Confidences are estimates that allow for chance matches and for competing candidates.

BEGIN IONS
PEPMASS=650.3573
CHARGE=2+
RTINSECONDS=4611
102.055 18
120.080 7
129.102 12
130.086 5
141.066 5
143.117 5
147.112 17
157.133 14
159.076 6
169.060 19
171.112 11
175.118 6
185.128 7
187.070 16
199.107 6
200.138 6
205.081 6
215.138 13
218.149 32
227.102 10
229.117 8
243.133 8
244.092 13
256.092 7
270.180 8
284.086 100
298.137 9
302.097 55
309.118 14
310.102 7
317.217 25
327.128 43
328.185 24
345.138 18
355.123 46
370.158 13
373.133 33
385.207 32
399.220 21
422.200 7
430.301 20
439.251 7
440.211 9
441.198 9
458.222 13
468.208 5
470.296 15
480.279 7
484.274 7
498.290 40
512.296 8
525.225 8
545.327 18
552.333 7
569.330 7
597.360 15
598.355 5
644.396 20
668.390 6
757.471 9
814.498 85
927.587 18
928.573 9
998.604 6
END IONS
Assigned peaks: 147.11: y1+ +K; 218.15: y2+ +A; 317.22: y3+ +V; 430.30: y4+ +L; 545.33: y5+ +D; 644.40: y6+ +V; 757.47: y7+ +L; 814.50: y8+ +G; 927.59: y9+ +I; 187.07: b2+ +EG; 302.10: b3+ +D; 373.13: b4+ +A; 129.10: y1-H2O+; 130.09: y1-NH3+; 200.14: y2-H2O+; 169.06: b2-H2O+; 284.09: b3-H2O+; 355.12: b4-H2O+; 468.21: b5-H2O+; 525.23: b6-H2O+; 102.06: a1+; 159.08: a2+; 345.14: a4+; 143.12: internal IG-CO; 157.13: internal AI-CO; 171.11: internal IG; 185.13: internal AI; 229.12: internal DL; 244.09: internal GDA; 270.18: internal GLV; 328.19: internal LVD; 385.21: internal GLVD; 399.22: internal DLVA
Interpretation: EGDAIGLVDLVAK
Match confidence: confident, 99%
Other contenders: none in contention
Theoretical neutral mass: 1298.7082 Da
Bonds covered: 11 of 12
Protein's organism: Nitrospira moscoviensis
Neutral mass: 1298.700 Da
Residues the ladder does not order: E1-G2

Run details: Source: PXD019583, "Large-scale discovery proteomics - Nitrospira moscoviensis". Organism(s): Nitrospira moscoviensis. The sample: run type: fraction series; strain: M-1; genome: NZ_CP011801.1; material: cells; medium: NOB mineral salts medium with nitrite; setting: membrane bioreactor, steady state; extract: soluble protein fraction, high pH reversed-phase fractionated; fraction: high pH fraction 3. Digestion protease: trypsin. Instrument for these spectra: Q Exactive.